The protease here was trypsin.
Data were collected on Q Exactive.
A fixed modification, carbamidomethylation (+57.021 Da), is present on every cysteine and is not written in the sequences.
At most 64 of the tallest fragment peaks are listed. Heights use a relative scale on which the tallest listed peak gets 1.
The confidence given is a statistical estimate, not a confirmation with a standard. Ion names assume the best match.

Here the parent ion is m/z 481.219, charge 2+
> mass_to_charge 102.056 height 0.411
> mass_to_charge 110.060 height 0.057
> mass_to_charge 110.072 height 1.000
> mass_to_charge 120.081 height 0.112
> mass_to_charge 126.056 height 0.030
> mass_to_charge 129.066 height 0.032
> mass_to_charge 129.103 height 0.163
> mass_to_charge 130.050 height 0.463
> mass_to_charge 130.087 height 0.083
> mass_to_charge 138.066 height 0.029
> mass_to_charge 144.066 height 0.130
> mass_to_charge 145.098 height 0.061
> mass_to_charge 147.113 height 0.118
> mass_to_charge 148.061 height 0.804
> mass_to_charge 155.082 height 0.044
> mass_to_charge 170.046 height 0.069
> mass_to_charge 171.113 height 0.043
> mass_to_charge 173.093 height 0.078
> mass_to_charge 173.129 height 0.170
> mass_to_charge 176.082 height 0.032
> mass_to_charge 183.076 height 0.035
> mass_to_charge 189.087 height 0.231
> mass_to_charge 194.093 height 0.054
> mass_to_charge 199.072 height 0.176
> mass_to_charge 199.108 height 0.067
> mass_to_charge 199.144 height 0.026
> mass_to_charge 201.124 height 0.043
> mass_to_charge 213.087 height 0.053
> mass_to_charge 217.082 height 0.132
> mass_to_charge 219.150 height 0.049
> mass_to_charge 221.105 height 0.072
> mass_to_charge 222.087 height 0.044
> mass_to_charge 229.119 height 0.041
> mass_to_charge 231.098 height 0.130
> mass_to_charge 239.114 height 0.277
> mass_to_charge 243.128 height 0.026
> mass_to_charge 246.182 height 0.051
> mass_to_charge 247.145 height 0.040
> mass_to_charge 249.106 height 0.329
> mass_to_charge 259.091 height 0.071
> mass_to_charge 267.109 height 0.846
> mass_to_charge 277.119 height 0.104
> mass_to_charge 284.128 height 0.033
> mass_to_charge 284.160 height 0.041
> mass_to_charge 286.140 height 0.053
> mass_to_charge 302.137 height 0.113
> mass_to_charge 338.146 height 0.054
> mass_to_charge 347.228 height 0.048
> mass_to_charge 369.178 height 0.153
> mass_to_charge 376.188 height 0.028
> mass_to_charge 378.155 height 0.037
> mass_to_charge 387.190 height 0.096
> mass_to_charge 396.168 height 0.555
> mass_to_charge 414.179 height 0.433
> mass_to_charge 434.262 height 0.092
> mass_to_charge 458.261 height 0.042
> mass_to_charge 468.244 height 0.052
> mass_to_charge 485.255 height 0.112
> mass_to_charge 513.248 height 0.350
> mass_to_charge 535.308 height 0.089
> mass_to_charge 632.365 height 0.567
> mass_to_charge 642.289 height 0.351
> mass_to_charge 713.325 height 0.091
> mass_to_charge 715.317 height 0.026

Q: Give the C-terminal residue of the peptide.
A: Glutamate, E.

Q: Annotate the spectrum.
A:
mz,ion
148.061,y1
249.106,y2
267.109,b2
414.179,b3
513.248,b4
642.289,b5
713.325,b6
130.050,y1-18
231.098,y2-18
302.137,y3-18
396.168,b3-18
239.114,a2
485.255,a4
145.098,internal AT-28
155.082,internal AT-18
173.093,internal AT
201.124,internal VE-28
219.150,internal FV-28
229.119,internal VE
247.145,internal FV
277.119,internal EF
376.188,internal EFV
102.056,immonium E
110.072,immonium H
120.081,immonium F

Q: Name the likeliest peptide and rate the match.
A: HEFVEATE (99%)
Probably co-isolated: DTLPTSTVK/2 at m/z 481.27, with y1 147.113, b2 217.082, y2 246.182, y3 347.228, y4 434.262, y5 535.308, y6 632.365